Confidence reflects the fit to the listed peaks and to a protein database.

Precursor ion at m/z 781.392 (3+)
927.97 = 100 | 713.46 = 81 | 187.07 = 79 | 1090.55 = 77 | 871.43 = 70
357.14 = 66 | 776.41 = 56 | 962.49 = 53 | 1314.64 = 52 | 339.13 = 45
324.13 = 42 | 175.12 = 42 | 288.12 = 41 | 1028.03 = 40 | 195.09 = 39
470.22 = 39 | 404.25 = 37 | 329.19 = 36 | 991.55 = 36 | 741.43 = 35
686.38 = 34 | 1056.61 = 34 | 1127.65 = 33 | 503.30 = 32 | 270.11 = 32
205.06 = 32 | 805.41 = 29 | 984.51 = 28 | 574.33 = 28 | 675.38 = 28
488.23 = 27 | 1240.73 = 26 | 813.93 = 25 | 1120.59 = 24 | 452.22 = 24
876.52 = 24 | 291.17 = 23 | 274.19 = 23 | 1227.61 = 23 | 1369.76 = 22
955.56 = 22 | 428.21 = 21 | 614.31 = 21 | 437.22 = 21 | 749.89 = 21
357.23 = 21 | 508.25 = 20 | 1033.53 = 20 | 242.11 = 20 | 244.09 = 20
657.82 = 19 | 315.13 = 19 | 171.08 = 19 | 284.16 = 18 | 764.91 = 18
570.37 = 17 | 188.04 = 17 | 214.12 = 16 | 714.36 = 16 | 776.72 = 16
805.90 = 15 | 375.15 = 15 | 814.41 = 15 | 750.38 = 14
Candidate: DATSLLDQAISHGAGETTATQVR (near certain, 99%)
Calculated monoisotopic mass: 2341.1510 Da | Bond coverage: 18 of 22 | Source protein: DNA polymerase III subunit gamma/tau (dnaX, A1B872) | Order not fixed by the main ion series: D1-A2, G15-T17, T20-Q21
Peak assignments: y1 175.12, b2 187.07, internal HG 195.09, internal DQ 244.09, b3-H2O 270.11, y2 274.19, b3 288.12, internal DQA 315.13, y6-H2O^2+ 329.19, b4-H2O 357.14, b4 375.15, internal LDQA 428.21, b5-H2O 470.22, b5 488.23, y4 503.30, y5 574.33, y12^2+ 614.31, y13^2+ 657.82, y6 675.38, y14^2+ 714.36, y15^2+ 749.89, y16-NH3^2+ 805.41, y16^2+ 813.93, y17^2+ 871.43, y18^2+ 927.97, y9 962.49, y19^2+ 984.51, y20^2+ 1028.03, y10 1033.53, y11 1090.55, y12 1227.61, y13 1314.64

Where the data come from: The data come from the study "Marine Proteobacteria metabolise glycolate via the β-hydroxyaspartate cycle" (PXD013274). Organism: Paracoccus denitrificans PD1222. Recorded for this sample: strain: PD1222; material: cells; time: mid-exponential phase; extract: SDS lysate, tryptic peptides (SP3). The proteins underwent trypsin digestion. Run on Q Exactive.